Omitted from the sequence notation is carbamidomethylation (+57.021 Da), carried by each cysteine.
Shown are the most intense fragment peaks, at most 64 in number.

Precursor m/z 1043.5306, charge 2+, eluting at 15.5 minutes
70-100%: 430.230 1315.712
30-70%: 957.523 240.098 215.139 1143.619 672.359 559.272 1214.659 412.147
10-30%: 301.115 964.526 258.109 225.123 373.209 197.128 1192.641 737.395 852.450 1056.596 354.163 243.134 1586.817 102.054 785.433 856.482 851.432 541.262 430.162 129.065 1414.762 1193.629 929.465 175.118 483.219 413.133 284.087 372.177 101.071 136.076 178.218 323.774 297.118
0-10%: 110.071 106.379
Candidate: EIEQGDVTASVTALLEGPEK (very strong)
Molecular formula: C89H148N22O35
Theoretical neutral mass: 2085.0477 Da
Residues whose order the peaks leave open: E1-I2, G5-D6, P18-K20
Fragment matches: 373.209 = y3; 430.230 = y4; 559.272 = y5; 672.359 = y6; 785.433 = y7; 856.482 = y8; 957.523 = y9; 1056.596 = y10; 1143.619 = y11; 1214.659 = y12; 1315.712 = y13; 1414.762 = y14; 1586.817 = y16; 243.134 = b2; 372.177 = b3; 541.262 = y5-18; 225.123 = b2-18; 354.163 = b3-18; 102.054 = a1; 215.139 = a2; 240.098 = internal EQ-18; 258.109 = internal EQ; 301.115 = internal QGD; 101.071 = imm Q

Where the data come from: Proteins were digested with trypsin. The mass spectrometer used for acquisition was Orbitrap Fusion Lumos.